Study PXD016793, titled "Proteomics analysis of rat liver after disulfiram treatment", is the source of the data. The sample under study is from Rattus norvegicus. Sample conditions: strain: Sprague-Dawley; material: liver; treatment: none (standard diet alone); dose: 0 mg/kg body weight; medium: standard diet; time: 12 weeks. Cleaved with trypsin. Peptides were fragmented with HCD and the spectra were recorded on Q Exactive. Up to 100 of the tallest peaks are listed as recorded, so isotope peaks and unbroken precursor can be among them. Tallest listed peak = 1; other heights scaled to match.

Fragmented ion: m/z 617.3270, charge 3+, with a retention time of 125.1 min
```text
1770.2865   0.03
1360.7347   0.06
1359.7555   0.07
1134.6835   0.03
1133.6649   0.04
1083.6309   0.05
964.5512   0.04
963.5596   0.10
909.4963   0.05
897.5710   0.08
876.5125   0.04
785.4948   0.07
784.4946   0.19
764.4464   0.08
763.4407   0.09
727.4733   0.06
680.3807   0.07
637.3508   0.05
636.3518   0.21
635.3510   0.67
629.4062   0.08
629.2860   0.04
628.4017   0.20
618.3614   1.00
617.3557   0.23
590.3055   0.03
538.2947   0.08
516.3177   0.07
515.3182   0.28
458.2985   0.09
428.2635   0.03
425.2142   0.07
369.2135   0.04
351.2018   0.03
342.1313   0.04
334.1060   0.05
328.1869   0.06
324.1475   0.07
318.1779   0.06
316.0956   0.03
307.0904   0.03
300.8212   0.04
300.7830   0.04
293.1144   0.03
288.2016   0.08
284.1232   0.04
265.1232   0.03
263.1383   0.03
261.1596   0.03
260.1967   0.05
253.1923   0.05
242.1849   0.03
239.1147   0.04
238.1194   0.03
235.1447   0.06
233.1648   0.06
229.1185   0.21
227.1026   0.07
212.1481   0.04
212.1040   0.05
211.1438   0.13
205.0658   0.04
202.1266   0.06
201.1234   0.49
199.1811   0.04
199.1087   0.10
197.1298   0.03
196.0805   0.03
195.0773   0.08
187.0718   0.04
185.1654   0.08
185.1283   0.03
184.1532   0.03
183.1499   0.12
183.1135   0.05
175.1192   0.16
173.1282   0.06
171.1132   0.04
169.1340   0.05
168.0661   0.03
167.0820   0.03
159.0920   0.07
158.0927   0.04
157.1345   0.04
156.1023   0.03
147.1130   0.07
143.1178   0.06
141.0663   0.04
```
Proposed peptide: DIVYEM(ox)GELGVLGPTIK
Conf.: 0.99
Monoisotopic mass: 1848.9543 Da
Share of listed intensity explained: 29%
Cleavages seen: 11 of 16
Protein: Glutaryl-CoA dehydrogenase, mitochondrial (Gcdh, A6IY64)
Position in protein: 104-120
Order not fixed by the main ion series: D1-I2, Y4-M6, G7-E8, P14-T15
Identified fragments: y1 147.1130, y2 260.1967, y4 458.2985, y5 515.3182, y6 628.4017, y7 727.4733, y8 784.4946, y9 897.5710, y11 1083.6309, b2 229.1185, b3 328.1869, y2-H2O 242.1849, a2 201.1234, int(EM(ox)G-H2O) 316.0956, int(EM(ox)G) 334.1060, int(LGPT) 369.2135, a2 isotope 202.1266, y5 isotope 516.3177, y6 isotope 629.4062, y8 isotope 785.4948